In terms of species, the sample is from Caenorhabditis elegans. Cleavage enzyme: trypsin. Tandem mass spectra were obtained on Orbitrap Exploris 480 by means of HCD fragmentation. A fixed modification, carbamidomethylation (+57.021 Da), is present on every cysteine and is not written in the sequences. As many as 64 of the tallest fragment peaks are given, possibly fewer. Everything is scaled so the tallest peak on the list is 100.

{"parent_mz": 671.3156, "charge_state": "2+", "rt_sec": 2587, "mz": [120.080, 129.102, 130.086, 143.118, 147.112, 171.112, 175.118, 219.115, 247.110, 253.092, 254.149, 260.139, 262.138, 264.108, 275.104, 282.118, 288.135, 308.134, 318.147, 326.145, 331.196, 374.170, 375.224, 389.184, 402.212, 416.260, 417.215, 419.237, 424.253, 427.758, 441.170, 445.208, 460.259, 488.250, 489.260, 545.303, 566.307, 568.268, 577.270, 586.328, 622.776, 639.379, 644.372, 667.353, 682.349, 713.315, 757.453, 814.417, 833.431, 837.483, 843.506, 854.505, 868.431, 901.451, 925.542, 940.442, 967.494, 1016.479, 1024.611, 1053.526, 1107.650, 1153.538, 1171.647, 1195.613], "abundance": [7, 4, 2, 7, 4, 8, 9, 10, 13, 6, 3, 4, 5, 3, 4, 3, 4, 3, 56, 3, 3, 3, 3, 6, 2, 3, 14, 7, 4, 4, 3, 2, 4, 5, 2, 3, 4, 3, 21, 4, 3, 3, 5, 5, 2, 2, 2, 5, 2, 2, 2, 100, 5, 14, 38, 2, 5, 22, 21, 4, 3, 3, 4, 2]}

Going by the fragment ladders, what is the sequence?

The neutral mass is 1340.617 Da for the 2+ precursor at m/z 671.3156.

y series read C-terminus first; origin at water plus a proton (19.018):
y1 175.118: +156.100 = R
y3 419.237: +244.119 = a gap that fits F + P, or L/I + M (order open)
y4 566.307: +147.070 = F
y5 667.353: +101.046 = T
y6 814.417: +147.064 = F
y7 901.451: +87.034 = S
y8 1016.479: +115.028 = D
y9 1153.538: +137.059 = H
Going from the last y ion to the whole peptide (MH+): 188.09 = a gap that fits S + T (order open)

The b ions, taken from the N-terminus, build up from a proton (1.007):
b(n) 326.145: +325.138 = a stretch of undetermined residues
b(n) 441.170: +115.025 = D

Reading, N- to C-terminus: <188.09>HDSFTF<244.119>R (unresolved stretches are given as masses).

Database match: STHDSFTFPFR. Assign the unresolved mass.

ST accounts for the 188.09 gap (calc. 188.080).
PF accounts for the 244.119 gap (calc. 244.121).
The peptide's calculated mass is 1340.615 Da.

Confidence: high
Explained peaks: 175.118 [y1], 419.237 [y3], 566.307 [y4], 667.353 [y5], 814.417 [y6], 901.451 [y7], 1016.479 [y8], 1153.538 [y9], 577.270 [y9²⁺], 326.145 [b3], 441.170 [b4], 402.212 [y3-NH3], 568.268 [y9-H2O²⁺], 308.134 [b3-H2O], 120.080 [imm. F]